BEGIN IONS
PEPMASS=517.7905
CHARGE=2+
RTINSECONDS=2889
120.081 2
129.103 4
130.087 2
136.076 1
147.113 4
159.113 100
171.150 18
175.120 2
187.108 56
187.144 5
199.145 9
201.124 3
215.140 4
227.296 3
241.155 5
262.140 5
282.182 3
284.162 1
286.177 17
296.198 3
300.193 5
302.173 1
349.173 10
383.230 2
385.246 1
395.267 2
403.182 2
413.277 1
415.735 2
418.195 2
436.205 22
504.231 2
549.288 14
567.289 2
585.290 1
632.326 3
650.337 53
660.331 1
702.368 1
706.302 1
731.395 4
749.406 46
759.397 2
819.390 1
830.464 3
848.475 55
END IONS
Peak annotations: y1-H2O 129.10; y1-NH3 130.09; y1 147.11; a2 159.11; int VV-CO 171.15; b2 187.11; int TL-CO 187.14; int VV 199.15; int VT 201.12; int TL 215.14; y2 262.14; int VVT-H2O 282.18; int TLS-H2O 284.16; b3 286.18; int VVT 300.19; int TLS 302.17; y3 349.17; b4 385.25; int LSSD 403.18; int VVTL 413.28; y8-H2O 2+ 415.74; y4-H2O 418.20; y4 436.21; y5 549.29; y6-H2O 632.33; y6 650.34; y7-H2O 731.40; y7 749.41; y8-H2O 830.46; y8 848.48
Interpretation: SVVVTLSSDK (very high)
Formula: C44H79N11O17
Mass error: +0.9 ppm
Matched intensity: 94%
Backbone bonds with an ion: 8 of 9
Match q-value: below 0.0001

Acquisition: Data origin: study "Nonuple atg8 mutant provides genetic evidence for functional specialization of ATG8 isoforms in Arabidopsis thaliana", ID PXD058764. Derived from Arabidopsis thaliana. Sample conditions: strain: Col-0; material: seedlings, 7-day-old; extract: streptavidin pull-down of biotinylated proteins, on-bead trypsin digest. Protein digestion was performed with trypsin. The instrument was Orbitrap Exploris 480, and the fragmentation method was HCD.